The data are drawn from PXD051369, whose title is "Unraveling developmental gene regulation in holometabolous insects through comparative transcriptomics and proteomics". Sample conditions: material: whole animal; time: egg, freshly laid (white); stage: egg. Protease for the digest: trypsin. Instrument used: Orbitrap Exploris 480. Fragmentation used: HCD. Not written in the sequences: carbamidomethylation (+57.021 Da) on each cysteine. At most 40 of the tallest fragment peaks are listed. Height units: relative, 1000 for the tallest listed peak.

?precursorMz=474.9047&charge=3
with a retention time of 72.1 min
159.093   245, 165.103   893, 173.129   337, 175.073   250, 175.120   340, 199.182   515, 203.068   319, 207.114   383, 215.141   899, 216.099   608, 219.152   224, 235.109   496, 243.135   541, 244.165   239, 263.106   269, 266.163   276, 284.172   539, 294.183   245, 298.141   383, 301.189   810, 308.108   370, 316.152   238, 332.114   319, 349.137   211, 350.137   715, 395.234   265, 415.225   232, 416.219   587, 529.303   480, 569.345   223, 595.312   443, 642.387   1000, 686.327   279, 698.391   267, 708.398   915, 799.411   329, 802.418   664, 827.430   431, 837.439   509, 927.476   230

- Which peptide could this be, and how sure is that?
  1) FSDFVEETALHK - very high

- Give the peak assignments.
  a2 = 207.11 | b2 = 235.11 | y2-H2O = 266.16 | y2 = 284.17 | b3 = 350.14 | y5 = 569.35 | y6 = 698.39 | y7 = 827.43

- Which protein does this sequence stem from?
  Uncharacterized protein (A0A8R2AKM8), residues 53 to 64.

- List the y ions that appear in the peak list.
  y2, y5, y6 and y7.

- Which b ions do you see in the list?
  b2 and b3.